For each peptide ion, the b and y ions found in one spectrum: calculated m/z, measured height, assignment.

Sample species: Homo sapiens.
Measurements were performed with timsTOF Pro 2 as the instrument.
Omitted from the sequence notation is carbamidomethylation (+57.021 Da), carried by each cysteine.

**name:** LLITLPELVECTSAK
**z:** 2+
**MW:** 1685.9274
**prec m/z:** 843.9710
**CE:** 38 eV
m/z (Th)|RelativeIntensity|label
227.175|74.17|b2
340.259|100.00|b3
441.307|39.99|b4
554.391|39.99|b5
780.487|21.94|b7
794.371|25.17|y7
1133.551|54.83|y10
1246.635|14.20|y11
1347.682|28.39|y12
1460.766|58.69|y13
END

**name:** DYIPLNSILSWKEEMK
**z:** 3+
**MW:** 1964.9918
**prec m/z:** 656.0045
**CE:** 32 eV
m/z (Th)|RelativeIntensity|label
279.098|33.52|b2
392.182|37.50|b3
536.238|18.18|y4
664.333|18.75|y5
682.848|36.35|y11 2+
739.390|52.83|y12 2+
780.409|39.21|b13 2+
787.916|100.00|y13 2+
844.458|39.21|y14 2+
850.413|47.17|y6
937.445|31.81|y7
1050.529|25.56|y8
1163.613|11.93|y9
1250.645|23.29|y10
1364.688|29.54|y11
END

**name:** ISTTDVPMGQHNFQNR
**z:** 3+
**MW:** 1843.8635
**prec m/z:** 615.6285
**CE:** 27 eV
m/z (Th)|RelativeIntensity|label
500.739|39.87|y8 2+
518.246|17.48|b5
564.289|25.88|y4
566.259|20.98|y9 2+
614.786|100.00|y10 2+
617.314|29.03|b6
664.320|23.43|y11 2+
678.332|27.98|y5
721.833|8.04|y12 2+
772.357|18.53|y13 2+
815.391|12.24|y6
822.881|31.81|y14 2+
866.397|38.82|y15 2+
1000.471|8.04|y8
1131.511|8.39|y9
1228.564|4.20|y10
END

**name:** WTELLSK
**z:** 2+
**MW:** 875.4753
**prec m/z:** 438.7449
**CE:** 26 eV
m/z (Th)|RelativeIntensity|label
234.145|14.18|y2
288.134|27.69|b2
347.229|34.59|y3
460.313|40.14|y4
530.261|18.69|b4
589.356|43.95|y5
690.403|100.00|y6
730.377|11.42|b6
END

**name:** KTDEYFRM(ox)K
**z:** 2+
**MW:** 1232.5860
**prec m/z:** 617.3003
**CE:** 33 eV
m/z (Th)|RelativeIntensity|label
450.249|63.13|y3
474.219|59.81|b4
597.318|100.00|y4
637.283|66.41|b5
760.381|85.25|y5
784.351|63.13|b6
1087.488|37.70|b8
1105.498|39.36|y8
END